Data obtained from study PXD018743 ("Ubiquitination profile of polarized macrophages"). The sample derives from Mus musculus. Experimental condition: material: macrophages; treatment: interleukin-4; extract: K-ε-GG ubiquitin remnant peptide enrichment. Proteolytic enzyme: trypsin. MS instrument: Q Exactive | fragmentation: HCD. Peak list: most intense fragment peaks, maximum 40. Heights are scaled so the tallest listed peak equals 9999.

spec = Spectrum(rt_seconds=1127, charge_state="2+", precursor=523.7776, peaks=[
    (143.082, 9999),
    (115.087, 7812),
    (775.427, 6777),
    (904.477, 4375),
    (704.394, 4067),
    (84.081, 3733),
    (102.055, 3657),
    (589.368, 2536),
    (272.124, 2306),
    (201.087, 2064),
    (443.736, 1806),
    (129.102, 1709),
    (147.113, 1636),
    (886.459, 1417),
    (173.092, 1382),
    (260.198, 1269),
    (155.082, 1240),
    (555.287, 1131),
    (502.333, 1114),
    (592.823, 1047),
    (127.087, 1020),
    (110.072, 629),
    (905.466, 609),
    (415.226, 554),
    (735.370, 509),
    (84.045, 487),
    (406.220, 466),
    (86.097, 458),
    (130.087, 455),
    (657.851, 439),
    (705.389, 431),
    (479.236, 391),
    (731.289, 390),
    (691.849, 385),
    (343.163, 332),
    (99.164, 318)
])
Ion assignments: 147.113 = y1 +K, 260.198 = y2 +L, 502.333 = y3 +K(+114.04), 589.368 = y4 +S, 704.394 = y5 +D, 775.427 = y6 +A, 904.477 = y7 +E, 143.082 = b2 +AA, 272.124 = b3 +E, 343.163 = b4 +A, 129.102 = y1-H2O, 130.087 = y1-NH3, 886.459 = y7-H2O, 443.736 = y7-H2O++, 115.087 = a2, 173.092 = AE-CO internal, 201.087 = AE internal, 84.045 = imm(E-H2O), 84.081 = imm(K-NH3), 86.097 = imm(L/I), 102.055 = imm(E)
Best match: AAEADSK(+114.04)LK
Match confidence: very high, 99%
Mods: a diglycine remnant of ubiquitin on K7; Calculated monoisotopic mass: 1045.5404 Da; Error: +0.2 ppm; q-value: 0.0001; From protein: Metastasis-associated protein MTA2 (Mta2, Q9R190); Protein positions: 324-332; Species: Mus musculus; Precursor neutral mass: 1045.541 Da